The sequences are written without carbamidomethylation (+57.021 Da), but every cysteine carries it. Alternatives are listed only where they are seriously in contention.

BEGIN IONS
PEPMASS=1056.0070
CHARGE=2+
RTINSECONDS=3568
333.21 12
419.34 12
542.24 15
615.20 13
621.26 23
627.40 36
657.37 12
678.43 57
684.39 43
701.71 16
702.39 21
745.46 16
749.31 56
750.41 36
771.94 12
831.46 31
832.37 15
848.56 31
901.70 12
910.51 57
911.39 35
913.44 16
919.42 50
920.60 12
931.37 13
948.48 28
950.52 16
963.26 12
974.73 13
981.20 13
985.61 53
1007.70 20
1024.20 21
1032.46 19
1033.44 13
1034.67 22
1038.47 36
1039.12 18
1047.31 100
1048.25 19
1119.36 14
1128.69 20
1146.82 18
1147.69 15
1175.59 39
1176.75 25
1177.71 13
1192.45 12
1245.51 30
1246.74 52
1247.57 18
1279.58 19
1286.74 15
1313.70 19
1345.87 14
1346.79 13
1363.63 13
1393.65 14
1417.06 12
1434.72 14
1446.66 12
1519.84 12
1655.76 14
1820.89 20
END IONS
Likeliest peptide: QYPNDTFVNLAVAGGSGSN(deam)AK - fairly high
Formula: C91H139N25O33
Calculated mass: 2109.9967 Da
Precursor error: +1.3 ppm
Bonds covered: 9 of 20
Ions assigned:
- 333.21: y3
- 621.26: y7
- 678.43: y8
- 702.39: b6-NH3
- 749.31: y9
- 848.56: y10
- 910.51: y19++
- 919.42: y11
- 920.60: y11 isotope
- 948.48: b8-NH3
- 1032.46: y12
- 1033.44: y12 isotope
- 1047.31: precursor-H2O++
- 1175.59: b10-NH3
- 1176.75: b10-NH3 isotope
- 1192.45: b10
- 1245.51: y14

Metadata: Sampled organism(s): Cutibacterium granulosum DSM 20700. Digestion: trypsin. Spectra from Orbitrap Fusion Lumos, fragmentation method CID. Low-resolution MS/MS; allow 0.5 m/z on fragment masses.